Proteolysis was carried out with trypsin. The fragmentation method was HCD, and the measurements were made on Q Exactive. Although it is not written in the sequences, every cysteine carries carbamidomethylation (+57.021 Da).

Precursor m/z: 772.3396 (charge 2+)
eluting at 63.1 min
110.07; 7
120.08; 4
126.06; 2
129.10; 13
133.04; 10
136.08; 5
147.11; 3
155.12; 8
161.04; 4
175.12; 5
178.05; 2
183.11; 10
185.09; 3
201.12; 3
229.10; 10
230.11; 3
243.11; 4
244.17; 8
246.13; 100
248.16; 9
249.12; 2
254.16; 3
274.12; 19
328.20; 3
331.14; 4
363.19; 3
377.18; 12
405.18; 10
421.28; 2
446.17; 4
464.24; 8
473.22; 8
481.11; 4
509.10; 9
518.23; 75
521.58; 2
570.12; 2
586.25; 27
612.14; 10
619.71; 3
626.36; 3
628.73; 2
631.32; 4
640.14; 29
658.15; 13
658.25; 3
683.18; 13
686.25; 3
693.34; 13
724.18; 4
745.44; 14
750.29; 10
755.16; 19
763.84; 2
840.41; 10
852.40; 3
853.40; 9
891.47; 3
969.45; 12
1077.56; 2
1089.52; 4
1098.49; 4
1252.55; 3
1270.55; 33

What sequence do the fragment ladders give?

Neutral mass 1542.665 Da (precursor m/z 772.3396, 2+).

y series, C-terminal residue first, counted from water plus a proton (19.018):
y1 147.11: +128.09 = K
y2 248.16: +101.05 = T
y3 363.19: +115.03 = D
y4 464.24: +101.05 = T
y6 693.34: +229.10 = a gap, perhaps Q + T
y7 840.41: +147.07 = F
y8 969.45: +129.04 = E
y9 1098.49: +129.04 = E
y11 1270.55: +172.06 = a gap, perhaps D + G
From the final y ion to the full peptide (MH+): 273.12 = a gap, perhaps C(+57.02) + L/I, or S + W

Beginning at a proton (1.007), read the b ions from the N-terminus:
b2 274.12: +273.11 = a gap, perhaps C(+57.02) + L/I, or S + W
b3 331.14: +57.02 = G
b4 446.17: +115.03 = D

Result: [gap 273.11]GDEEF[gap 229.10]TDTK, incomplete where a mass is shown.

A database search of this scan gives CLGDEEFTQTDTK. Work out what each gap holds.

Gap 273.11 -> C(+57.02)L (273.115)
Gap 229.10 -> TQ (229.106)
Whole peptide: calculated 1542.651 Da, measured 1542.665.

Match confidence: 0.99
Peak labels: 120.08 = immonium F; 129.10 = y1-H2O; 133.04 = a1; 147.11 = y1; 246.13 = a2; 248.16 = y2; 274.12 = b2; 331.14 = b3; 363.19 = y3; 377.18 = internal-FTQ; 446.17 = b4; 464.24 = y4; 686.25 = b6-H2O; 693.34 = y6; 840.41 = y7; 969.45 = y8; 1098.49 = y9; 1252.55 = y11-H2O; 1270.55 = y11